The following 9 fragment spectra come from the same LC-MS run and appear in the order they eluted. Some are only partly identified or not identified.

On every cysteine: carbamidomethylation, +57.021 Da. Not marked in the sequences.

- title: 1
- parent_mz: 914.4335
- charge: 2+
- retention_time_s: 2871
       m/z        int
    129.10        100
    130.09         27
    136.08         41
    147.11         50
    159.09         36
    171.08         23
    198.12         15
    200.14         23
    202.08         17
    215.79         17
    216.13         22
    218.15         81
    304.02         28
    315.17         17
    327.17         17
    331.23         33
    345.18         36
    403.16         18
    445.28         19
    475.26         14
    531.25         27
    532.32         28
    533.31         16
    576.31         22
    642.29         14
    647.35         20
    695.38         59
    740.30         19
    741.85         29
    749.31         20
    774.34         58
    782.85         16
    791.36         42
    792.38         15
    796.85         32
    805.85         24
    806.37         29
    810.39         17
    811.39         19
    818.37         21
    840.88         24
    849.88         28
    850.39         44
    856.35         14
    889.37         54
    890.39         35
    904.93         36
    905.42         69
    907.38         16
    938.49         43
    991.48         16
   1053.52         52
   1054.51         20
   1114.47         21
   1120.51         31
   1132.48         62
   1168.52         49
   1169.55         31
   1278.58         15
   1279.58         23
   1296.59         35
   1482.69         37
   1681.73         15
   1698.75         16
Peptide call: KSEWQDDKDYSNLAK picked at isotope +1
Match probability: 99%
Alternatives: none
Mods: none
Monoisotopic mass: 1825.8483 Da
Annotation:
129.10: y1-H2O
130.09: y1-NH3
136.08: immonium Y
147.11: y1
159.09: immonium W
198.12: b2-H2O
200.14: y2-H2O
202.08: int(SN)
216.13: b2
218.15: y2
315.17: int(SNL)
327.17: b3-H2O
331.23: y3
345.18: b3
403.16: int(SEW)
445.28: y4
531.25: b4
532.32: y5
642.29: b5-NH3
695.38: y6
740.30: b12-NH3++
741.85: y12++
774.34: b6
792.38: y7-H2O
796.85: b13-NH3++
806.37: y13++
810.39: y7
811.39: y7 13C
840.88: b14++
849.88: y14++
850.39: y14++ 13C
889.37: b7
904.93: precursor-H2O++
905.42: precursor-NH3++
938.49: y8
1053.52: y9
1114.47: b9-H2O
1132.48: b9
1168.52: y10
1278.58: y11-H2O
1279.58: y11-NH3
1296.59: y11
1482.69: y12
1681.73: y14-NH3
1698.75: y14

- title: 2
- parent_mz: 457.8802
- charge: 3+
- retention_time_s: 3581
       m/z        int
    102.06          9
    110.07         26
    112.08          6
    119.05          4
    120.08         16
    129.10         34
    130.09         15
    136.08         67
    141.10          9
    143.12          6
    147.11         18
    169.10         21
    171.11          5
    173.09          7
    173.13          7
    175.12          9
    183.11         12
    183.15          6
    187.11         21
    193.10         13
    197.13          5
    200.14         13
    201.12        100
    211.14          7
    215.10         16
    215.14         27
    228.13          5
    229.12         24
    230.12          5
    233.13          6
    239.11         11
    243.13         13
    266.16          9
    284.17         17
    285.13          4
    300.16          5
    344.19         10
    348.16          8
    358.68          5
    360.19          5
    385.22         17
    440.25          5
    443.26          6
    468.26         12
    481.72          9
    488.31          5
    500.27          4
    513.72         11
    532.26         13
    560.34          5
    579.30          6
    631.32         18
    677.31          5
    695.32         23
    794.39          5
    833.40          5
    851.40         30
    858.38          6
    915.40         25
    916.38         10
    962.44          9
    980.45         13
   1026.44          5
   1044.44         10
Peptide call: VDLEGYYM(+15.99)THK
Match probability: 99%
Alternatives: none
Mods: oxidation on M8
Monoisotopic mass: 1370.6177 Da
Annotation:
102.06: immonium E
110.07: immonium H
129.10: y1-H2O
130.09: y1-NH3
136.08: immonium Y
147.11: y1
187.11: a2
215.10: b2
266.16: y2-H2O
284.17: y2
300.16: int(LEG)
348.16: y5++
385.22: y3
468.26: y4-CH4SO
513.72: y8-H2O++
532.26: y4
631.32: y5-CH4SO
677.31: b6
695.32: y5
794.39: y6-CH4SO
851.40: y7-CH4SO
858.38: y6
915.40: y7
980.45: y8-CH4SO
1026.44: y8-H2O
1044.44: y8

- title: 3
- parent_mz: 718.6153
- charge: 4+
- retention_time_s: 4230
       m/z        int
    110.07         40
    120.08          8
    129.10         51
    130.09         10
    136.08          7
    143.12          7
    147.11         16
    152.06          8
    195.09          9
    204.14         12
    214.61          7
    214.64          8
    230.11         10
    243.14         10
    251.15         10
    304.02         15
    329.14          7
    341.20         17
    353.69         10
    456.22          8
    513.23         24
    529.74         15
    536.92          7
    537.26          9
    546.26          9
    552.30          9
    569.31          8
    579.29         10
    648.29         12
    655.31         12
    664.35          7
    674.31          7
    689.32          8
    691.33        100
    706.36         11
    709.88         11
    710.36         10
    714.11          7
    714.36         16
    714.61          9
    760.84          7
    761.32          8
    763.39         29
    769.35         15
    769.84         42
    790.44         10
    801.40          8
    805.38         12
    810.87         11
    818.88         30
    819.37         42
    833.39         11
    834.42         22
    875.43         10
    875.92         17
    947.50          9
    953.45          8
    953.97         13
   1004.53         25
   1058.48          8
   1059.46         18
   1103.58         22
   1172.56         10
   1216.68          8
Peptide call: QPIEQNHNDIHNDVIVGLAGHIDHGK picked at isotope +1
Match probability: 98%
Alternatives: none
Mods: none
Monoisotopic mass: 2869.4220 Da
Protein's organism: Helicobacter cinaedi
Annotation:
110.07: immonium H
129.10: y1-H2O
130.09: y1-NH3
147.11: y1
195.09: int(GH)
204.14: y2
243.14: int(IE)
251.15: int(IH)
341.20: y3
353.69: y6++
456.22: y4
529.74: b9-H2O++
552.30: y11++
569.31: y5
579.29: b5-NH3
655.31: b11-NH3++
706.36: y6
710.36: b6
714.11: precursor-NH3++++
714.36: precursor-NH3++++ 13C
714.61: precursor-NH3++++ 13C2
763.39: y7
769.35: b13-H2O++
769.84: b13-NH3++
818.88: b14-H2O++
819.37: b14-NH3++
834.42: y8
875.43: b15-H2O++
875.92: b15-NH3++
947.50: y9
953.45: b17-H2O++
953.97: b17-NH3++
1004.53: y10
1058.48: b9-H2O
1059.46: b9-NH3
1103.58: y11
1216.68: y12

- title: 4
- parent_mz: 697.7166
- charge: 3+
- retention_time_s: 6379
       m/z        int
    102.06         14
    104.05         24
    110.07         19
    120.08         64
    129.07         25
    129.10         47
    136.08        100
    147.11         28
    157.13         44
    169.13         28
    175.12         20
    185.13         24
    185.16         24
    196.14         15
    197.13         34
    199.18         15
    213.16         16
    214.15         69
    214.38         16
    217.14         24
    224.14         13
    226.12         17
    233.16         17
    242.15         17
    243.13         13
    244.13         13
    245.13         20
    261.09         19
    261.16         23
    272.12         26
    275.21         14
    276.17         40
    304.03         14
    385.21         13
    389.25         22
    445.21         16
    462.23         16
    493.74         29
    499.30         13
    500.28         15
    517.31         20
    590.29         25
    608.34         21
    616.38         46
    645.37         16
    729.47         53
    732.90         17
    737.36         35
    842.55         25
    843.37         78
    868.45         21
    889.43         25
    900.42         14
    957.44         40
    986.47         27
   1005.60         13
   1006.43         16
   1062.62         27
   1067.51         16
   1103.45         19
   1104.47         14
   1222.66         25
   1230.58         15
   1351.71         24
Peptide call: QILN(+0.98)GVLECGYIIVQNKK picked at isotope +1
Match probability: 90%
Alternatives: none
Mods: deamidation on N4
Monoisotopic mass: 2089.1242 Da
Annotation:
102.06: immonium E
129.10: y1-H2O
136.08: immonium Y
147.11: y1
214.15: a2
224.14: b2-H2O
242.15: b2
272.12: int(N(+0.98)GV)
275.21: y2
385.21: int(LN(+0.98)GV)
389.25: y3
499.30: y4-H2O
500.28: y4-NH3
517.31: y4
608.34: b6-H2O
616.38: y5
729.47: y6
732.90: y12++
842.55: y7
868.45: y15++
1005.60: y8
1062.62: y9
1067.51: b10-H2O
1222.66: y10
1230.58: b11-H2O
1351.71: y11

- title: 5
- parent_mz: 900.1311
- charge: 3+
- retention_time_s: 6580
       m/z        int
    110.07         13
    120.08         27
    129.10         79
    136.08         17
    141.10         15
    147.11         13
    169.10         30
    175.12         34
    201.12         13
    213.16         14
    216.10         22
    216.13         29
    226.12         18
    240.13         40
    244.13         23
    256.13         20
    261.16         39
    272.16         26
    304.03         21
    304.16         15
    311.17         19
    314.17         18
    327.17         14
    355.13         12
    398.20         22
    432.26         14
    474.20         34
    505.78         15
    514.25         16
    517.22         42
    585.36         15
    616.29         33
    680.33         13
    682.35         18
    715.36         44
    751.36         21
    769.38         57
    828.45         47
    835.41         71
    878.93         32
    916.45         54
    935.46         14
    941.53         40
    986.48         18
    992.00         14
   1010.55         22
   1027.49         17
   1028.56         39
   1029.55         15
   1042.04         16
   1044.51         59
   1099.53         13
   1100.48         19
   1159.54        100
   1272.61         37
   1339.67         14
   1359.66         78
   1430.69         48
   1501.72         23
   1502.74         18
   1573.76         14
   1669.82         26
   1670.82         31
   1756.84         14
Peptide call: DASKDVVLLSPAAASLDQFSSYKER picked at isotope +1
Match probability: 99%
Alternatives: none
Mods: none
Monoisotopic mass: 2696.3657 Da
Protein's organism: Helicobacter cinaedi
Annotation:
120.08: immonium F
136.08: immonium Y
141.10: int(PA-CO)
169.10: int(PA)
175.12: y1
201.12: int(LS)
213.16: int(VL)
216.13: int(SK)
240.13: int(PAA)
244.13: int(KD)
256.13: int(SPA)
272.16: int(ASL)
304.16: y2
311.17: int(PAAA)
314.17: int(DVV)
327.17: int(SPAA)
398.20: int(PAAAS)
432.26: y3
505.78: b10-H2O++
514.25: y8-NH3++
517.22: b5
616.29: b6
680.33: y11++
682.35: y5
715.36: b7
751.36: y13++
769.38: y6
828.45: b8
835.41: y15++
878.93: y16++
916.45: y7
935.46: y17++
941.53: b9
992.00: y18++
1010.55: b10-H2O
1027.49: y8-NH3
1028.56: b10
1044.51: y8
1159.54: y9
1272.61: y10
1359.66: y11
1430.69: y12
1501.72: y13
1669.82: y15
1670.82: y15 13C
1756.84: y16

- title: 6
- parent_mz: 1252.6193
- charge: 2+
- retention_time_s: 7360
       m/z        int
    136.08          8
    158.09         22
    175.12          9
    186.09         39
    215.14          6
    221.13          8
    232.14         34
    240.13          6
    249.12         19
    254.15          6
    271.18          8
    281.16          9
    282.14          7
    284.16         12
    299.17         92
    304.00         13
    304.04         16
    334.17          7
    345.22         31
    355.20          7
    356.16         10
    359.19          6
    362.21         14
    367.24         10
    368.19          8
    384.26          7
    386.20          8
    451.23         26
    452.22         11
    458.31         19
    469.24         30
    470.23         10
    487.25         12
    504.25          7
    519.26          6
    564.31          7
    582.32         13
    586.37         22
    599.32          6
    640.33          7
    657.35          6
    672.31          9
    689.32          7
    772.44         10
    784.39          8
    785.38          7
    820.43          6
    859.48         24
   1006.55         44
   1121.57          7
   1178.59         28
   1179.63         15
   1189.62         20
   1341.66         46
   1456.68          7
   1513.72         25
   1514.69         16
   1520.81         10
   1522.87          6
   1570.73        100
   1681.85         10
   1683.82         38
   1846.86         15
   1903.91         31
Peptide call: NAISTIGYIGGDYGDFSWQILGR picked at isotope +1
Match probability: 99%
Alternatives: none
Mods: none
Monoisotopic mass: 2502.2179 Da
Protein's organism: Helicobacter cinaedi
Annotation:
136.08: immonium Y
158.09: a2
175.12: y1
186.09: b2
215.14: int(TI)
232.14: y2
271.18: a3
281.16: b3-H2O
282.14: b3-NH3
299.17: b3
334.17: int(IGY)
345.22: y3
359.19: int(STIG)
368.19: b4-H2O
386.20: b4
458.31: y4
469.24: b5-H2O
470.23: b5-NH3
487.25: b5
582.32: b6-H2O
586.37: y5
640.33: b7-NH3
657.35: b7
772.44: y6
820.43: b8
859.48: y7
1006.55: y8
1121.57: y9
1178.59: y10
1341.66: y11
1456.68: y12
1513.72: y13
1570.73: y14
1683.82: y15
1846.86: y16
1903.91: y17

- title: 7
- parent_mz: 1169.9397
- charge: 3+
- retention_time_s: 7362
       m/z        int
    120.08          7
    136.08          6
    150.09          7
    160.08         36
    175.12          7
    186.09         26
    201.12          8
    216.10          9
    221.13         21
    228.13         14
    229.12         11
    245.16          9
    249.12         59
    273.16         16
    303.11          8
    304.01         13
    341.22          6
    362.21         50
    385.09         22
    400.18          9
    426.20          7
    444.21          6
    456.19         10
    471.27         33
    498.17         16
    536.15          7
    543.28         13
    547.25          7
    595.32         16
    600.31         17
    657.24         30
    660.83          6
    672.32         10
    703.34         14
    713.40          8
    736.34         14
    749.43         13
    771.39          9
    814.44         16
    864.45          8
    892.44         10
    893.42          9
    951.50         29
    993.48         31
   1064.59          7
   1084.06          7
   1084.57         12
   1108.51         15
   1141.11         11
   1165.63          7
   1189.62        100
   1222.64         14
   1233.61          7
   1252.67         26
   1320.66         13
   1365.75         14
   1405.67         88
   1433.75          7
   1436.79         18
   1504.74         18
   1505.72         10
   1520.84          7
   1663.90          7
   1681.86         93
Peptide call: ANVDFSTNTLYLSTSDLNLAISTIHTIEPQAR picked at isotope +2
Match probability: 55%
Alternatives: ANVDFSTNTLYLSTSDLN(+0.98)LAISTIHTIEPQAR picked at isotope +1 (prob. 40%)
The extra dalton could be deamidation or an isotope peak.
Annotation (top candidate):
120.08: immonium F
136.08: immonium Y
175.12: y1
186.09: b2
341.22: int(LNL)
400.18: b4
426.20: int(EPQA)
471.27: y4
547.25: b5
600.31: y5
713.40: y6
814.44: y7
951.50: y8
1064.59: y9
1084.06: y20++
1084.57: y20++ 13C
1165.63: y10
1252.67: y11
1365.75: y12
1436.79: y13

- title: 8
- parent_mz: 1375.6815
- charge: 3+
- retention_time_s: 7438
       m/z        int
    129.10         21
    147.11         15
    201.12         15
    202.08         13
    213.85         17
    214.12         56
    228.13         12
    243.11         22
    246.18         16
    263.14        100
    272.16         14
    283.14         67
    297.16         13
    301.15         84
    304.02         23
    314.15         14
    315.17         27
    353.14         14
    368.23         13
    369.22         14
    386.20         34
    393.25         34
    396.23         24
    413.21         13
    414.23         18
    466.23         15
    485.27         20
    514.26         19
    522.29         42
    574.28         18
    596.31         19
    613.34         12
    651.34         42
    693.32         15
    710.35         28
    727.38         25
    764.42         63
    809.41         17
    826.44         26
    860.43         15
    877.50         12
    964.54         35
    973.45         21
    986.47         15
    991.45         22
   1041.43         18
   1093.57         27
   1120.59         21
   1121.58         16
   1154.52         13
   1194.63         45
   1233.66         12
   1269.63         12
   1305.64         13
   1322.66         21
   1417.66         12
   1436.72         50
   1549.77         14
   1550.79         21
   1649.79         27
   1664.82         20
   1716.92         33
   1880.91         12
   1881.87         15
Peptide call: VNSLAQNVSENLEVAKDSATATTDDINQTESILEEFVK picked at isotope +2
Match probability: 95%
Alternatives: none
Mods: none
Monoisotopic mass: 4122.0128 Da
Protein's organism: Helicobacter cinaedi
Annotation:
129.10: y1-H2O
147.11: y1
201.12: int(SL)
202.08: int(NS)
214.12: b2
228.13: int(NL)
243.11: int(QN)
246.18: y2
272.16: int(SLA)
283.14: b3-H2O
297.16: int(NSL-H2O)
301.15: b3
314.15: int(AQN)
315.17: int(NSL)
393.25: y3
396.23: b4-H2O
413.21: int(AQNV)
414.23: b4
485.27: b5
522.29: y4
596.31: b6-NH3
613.34: b6
651.34: y5
710.35: b7-NH3
727.38: b7
764.42: y6
809.41: b8-NH3
826.44: b8
877.50: y7
964.54: y8
1093.57: y9
1194.63: y10
1269.63: b12
1305.64: y11-NH3
1322.66: y11
1436.72: y12
1550.79: b15-H2O
1664.82: y14
1880.91: y16

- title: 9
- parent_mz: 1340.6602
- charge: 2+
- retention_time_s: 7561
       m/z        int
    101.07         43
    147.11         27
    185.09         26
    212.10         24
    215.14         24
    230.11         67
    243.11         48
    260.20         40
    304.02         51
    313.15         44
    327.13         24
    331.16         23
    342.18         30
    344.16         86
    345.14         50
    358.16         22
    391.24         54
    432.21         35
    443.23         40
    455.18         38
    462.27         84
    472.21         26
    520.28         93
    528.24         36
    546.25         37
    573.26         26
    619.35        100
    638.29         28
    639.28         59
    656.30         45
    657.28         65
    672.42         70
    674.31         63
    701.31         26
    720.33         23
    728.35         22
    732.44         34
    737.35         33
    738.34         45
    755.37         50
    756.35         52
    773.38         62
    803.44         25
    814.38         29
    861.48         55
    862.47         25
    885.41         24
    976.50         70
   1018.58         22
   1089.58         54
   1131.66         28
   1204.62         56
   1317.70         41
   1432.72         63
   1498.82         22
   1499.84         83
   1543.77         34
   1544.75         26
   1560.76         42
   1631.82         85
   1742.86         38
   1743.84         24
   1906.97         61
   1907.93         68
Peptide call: TTQTNQVFQAQDLDIDEIVEMLK picked at isotope +1
Match probability: 80%
Alternatives: TTQTNQVFQ(+0.98)AQDLDIDEIVEMLK (prob. 20%)
The extra dalton could be deamidation or an isotope peak.
Annotation (top candidate):
101.07: immonium Q
147.11: y1
185.09: b2-H2O
212.10: int(TQ-H2O)
230.11: int(TQ)
243.11: int(NQ)
260.20: y2
313.15: b3-H2O
331.16: b3
342.18: int(NQV)
344.16: int(QTN)
358.16: int(IDE)
391.24: y3
432.21: b4
443.23: int(TNQV)
472.21: int(QTNQ)
520.28: y4
528.24: b5-H2O
546.25: b5
619.35: y5
656.30: b6-H2O
657.28: b6-NH3
674.31: b6
732.44: y6
755.37: b7-H2O
756.35: b7-NH3
773.38: b7
861.48: y7
976.50: y8
1089.58: y9
1204.62: y10
1317.70: y11
1432.72: y12
1543.77: y13-NH3
1631.82: y14
1742.86: y15-NH3
1906.97: y16

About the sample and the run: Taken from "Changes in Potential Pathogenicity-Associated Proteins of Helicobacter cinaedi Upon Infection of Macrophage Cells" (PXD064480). The sample originates from Helicobacter cinaedi CCUG 18818 = ATCC BAA-847. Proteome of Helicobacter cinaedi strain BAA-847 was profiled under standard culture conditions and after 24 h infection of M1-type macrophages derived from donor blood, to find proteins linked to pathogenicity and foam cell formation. Digestion of the proteins employed trypsin. Acquisition was done on Q Exactive HF.